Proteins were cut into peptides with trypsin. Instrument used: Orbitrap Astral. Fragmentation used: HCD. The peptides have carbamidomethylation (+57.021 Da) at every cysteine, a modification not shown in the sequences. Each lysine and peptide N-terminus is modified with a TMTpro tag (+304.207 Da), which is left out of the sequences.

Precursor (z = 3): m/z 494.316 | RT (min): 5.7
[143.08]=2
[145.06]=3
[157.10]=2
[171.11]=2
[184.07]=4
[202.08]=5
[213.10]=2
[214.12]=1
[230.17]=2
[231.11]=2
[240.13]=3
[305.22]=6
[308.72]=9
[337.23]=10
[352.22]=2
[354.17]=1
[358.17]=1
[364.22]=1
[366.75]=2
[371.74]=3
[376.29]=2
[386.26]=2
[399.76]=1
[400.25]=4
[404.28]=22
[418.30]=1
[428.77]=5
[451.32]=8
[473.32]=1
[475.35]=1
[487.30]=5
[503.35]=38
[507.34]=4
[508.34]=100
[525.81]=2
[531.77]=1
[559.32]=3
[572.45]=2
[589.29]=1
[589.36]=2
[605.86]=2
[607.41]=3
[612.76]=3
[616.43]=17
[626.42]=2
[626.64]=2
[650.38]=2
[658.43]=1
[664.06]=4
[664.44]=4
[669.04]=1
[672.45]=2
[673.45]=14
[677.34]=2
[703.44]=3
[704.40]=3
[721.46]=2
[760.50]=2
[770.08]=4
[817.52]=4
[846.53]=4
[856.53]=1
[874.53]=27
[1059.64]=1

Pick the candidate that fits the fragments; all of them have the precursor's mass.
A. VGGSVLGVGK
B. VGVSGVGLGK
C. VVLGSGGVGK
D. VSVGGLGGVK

Select C (VVLGSGGVGK). Matches among the b and y ions: 7 for A, 3 for B, 12 for C and 6 for D.

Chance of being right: 0.99
Fragment assignments: 508.34 y2+ | 503.35 b2+ | 874.53 b7+ | 404.28 b1+ | 616.43 b3+ | 673.45 b4+ | 451.32 y1+ | 305.22 cleaved tag | 202.08 int(GSG) | 817.52 b6+ | 664.44 y4+ | 184.07 int(GSG-H2O) | 846.53 a7+ | 145.06 int(GS) | 607.41 y3+ | 721.46 y5+ | 171.11 int(LG) | 760.50 b5+ | 376.29 a1+ | 157.10 int(GV) | 214.12 int(GGV) | 475.35 a2+ | 1059.64 y9-H2O+ | 856.53 b7-H2O+